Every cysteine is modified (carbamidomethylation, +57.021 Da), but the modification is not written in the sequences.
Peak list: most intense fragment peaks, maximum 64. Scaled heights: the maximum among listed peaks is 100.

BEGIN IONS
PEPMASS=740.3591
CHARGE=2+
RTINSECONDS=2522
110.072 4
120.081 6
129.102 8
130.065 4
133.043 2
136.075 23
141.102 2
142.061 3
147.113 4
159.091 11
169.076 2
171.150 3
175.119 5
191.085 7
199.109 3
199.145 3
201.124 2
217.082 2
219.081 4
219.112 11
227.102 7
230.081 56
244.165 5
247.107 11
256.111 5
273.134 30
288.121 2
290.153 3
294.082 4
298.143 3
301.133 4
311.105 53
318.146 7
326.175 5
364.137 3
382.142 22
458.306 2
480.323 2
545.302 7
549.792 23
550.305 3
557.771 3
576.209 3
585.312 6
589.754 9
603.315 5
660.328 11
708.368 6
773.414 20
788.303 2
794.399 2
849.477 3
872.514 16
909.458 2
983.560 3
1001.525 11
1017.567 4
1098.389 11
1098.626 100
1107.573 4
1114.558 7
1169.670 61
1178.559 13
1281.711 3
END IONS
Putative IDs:
* YM[Oxidation]APEVLDEQIR (99%)
Formula: C64H102N16O22S; Intensity explained: 29%; Bonds covered: 7 of 11; Protein match: Activin receptor type-1-like (ACVRL1, P37023); Protein's organism: Homo sapiens; Stretches of unproven order: Y1-M2, E5-V6, E9-I11
Fragment matches: b2 (311.105); y9^2+ (549.792); imm(Y) (136.075); b3 (382.142); y6 (773.414); b2-CH4SO (247.107); y5 (660.328); y8 (1001.525); y4 (545.302); b3-CH4SO (318.146); y10^2+ (585.312); y1 (175.119)

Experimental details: Biological source: Homo sapiens. Digestion protease: trypsin. Note that fragmentation was by HCD.